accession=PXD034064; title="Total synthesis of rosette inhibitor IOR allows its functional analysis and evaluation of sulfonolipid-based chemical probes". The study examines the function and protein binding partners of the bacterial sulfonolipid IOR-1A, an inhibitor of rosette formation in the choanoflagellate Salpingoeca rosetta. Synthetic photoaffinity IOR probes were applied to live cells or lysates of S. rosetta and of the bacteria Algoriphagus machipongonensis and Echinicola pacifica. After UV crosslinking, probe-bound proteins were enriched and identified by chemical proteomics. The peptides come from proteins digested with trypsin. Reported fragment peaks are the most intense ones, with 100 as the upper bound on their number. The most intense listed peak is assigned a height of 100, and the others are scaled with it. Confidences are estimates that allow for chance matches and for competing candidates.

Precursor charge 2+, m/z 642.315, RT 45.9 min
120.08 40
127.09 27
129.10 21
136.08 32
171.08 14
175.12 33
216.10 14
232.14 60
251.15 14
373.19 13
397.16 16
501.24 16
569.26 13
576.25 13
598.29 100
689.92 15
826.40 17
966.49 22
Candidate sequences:
#1 QSELEVPGPDGR | 0.99
Mods: none
Elemental formula: C53H86N16O21
Calculated monoisotopic mass: 1282.6153 Da
Share of listed intensity explained: 53%
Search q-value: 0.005
Assignments: y1 175.12; y2 232.14; y5 501.24; y6 598.29; y8 826.40; b2 216.10; b5-H2O 569.26